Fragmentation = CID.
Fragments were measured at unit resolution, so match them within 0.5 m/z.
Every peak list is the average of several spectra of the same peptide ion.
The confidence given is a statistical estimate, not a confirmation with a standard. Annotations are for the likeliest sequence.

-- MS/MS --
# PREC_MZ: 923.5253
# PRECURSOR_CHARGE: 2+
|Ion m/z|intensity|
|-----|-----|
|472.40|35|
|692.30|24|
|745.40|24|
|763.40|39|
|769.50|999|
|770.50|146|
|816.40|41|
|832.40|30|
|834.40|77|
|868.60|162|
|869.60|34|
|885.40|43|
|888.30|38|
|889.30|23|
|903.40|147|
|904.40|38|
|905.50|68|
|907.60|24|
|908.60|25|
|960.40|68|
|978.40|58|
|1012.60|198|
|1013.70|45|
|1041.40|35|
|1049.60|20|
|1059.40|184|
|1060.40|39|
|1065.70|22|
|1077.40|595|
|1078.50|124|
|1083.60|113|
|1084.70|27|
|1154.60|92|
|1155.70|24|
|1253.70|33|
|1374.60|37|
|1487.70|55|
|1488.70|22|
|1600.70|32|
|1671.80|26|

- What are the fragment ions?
  472.40 -> y4, 769.50 -> y7 +PSL, 868.60 -> y8 +V, 1012.60 -> y10 +SG, 1083.60 -> y11 +A, 1154.60 -> y12 +A, 1253.70 -> y13 +V, 692.30 -> b7, 763.40 -> b8 +A, 834.40 -> b9 +A, 978.40 -> b11 +SG, 1077.40 -> b12 +V, 1374.60 -> b15 +PSL, 1487.70 -> b16 +L, 1671.80 -> b18 +LA, 907.60 -> y9-18, 908.60 -> y9-17, 1065.70 -> y11-18, 745.40 -> b8-18, 816.40 -> b9-18, 903.40 -> b10-18, 960.40 -> b11-18, 1059.40 -> b12-18, 1049.60 -> a12, 770.50 -> y7 M+1, 869.60 -> y8 M+1, 904.40 -> b10-18 M+1, 1013.70 -> y10 M+1, 1060.40 -> b12-18 M+1, 1078.50 -> b12 M+1, 1084.70 -> y11 M+1, 1155.70 -> y12 M+1, 1488.70 -> b16 M+1

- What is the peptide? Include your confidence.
  YAISSAVAASGVPSLLLAR
Reliability: near certain

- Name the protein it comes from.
  Large ribosomal subunit protein uL4A (rpl402, P35679), residues 122 to 140.